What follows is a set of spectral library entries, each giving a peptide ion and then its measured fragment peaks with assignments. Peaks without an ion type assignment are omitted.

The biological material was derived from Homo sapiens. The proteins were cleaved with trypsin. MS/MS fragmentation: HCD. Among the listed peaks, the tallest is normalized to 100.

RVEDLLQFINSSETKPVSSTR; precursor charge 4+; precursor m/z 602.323
120.0812 57 immonium F
169.1340 1 PV-28 internal
174.0875 1 NS-28 internal
175.1196 7 y1
197.1288 2 PV internal
202.0829 8 NS internal
228.1342 5 IN internal
230.1499 8 TK internal
233.1656 15 FI-28 internal
242.1495 9 LQ internal
248.1402 4 QF-28 internal
261.1604 5 FI internal
276.1350 2 QF internal
318.1312 3 SET internal
363.1968 1 y3
375.2041 2 FIN internal
385.2215 4 b3
450.2320 10 y4
483.2213 2 b4-17
500.2469 59 b4
549.3003 5 y5
585.3394 2 a5
613.3312 100 b5
646.3522 72 y6
646.8303 2 y12^2+
726.4152 38 b6
774.4500 10 y7
826.4789 4 a7
854.4745 37 b7
875.4982 15 y8
973.5543 6 a8
984.5211 1 b8-17
1001.5482 15 b8
1004.5433 8 y9
1091.5730 8 y10
1178.5974 7 y11
1275.6219 2 y12-17
1292.6392 5 y12
Est. probability: 99%

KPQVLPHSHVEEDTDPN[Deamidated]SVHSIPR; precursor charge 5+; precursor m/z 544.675
199.0716 7 DT-18 internal
213.0871 8 DP internal
217.0814 6 DT internal
225.0983 5 HS internal
226.1189 16 PQ internal
226.1540 8 b2
255.1455 6 y2-17
272.1715 21 y2
282.1078 5 PN[Deamidated]S-18 internal
296.1718 6 y5-18^2+
300.1190 5 PN[Deamidated]S internal
305.1768 24 y5^2+
324.1660 4 SHV internal
325.1880 10 PQV internal
336.5136 17 y9^3+
385.2552 8 y3
398.2271 20 y7^2+
418.2323 5 b11^3+
438.2716 5 PQVL internal
444.2563 5 b8^2+
446.7349 5 y8-18^2+
453.2809 9 b4
455.7408 29 y8^2+
461.2421 5 b12^3+
472.2874 42 y4
495.2648 15 y9-18^2+
499.5875 11 b13^3+
503.7799 17 b9-18^2+
504.2672 100 y9^2+
512.7884 18 b9^2+
562.3242 13 b10^2+
566.3650 14 b5
609.3463 39 y5
626.8421 15 b11^2+
691.3636 9 b12^2+
708.4186 10 y6
739.8716 5 b13-18^2+
740.3738 5 b13-18^2+ M+1
748.8780 26 b13^2+
790.3934 9 b14-18^2+
795.4460 16 y7
856.9156 6 b15^2+
887.5134 7 b8
910.4720 18 y8
1007.5289 9 y9
Est. probability: 99%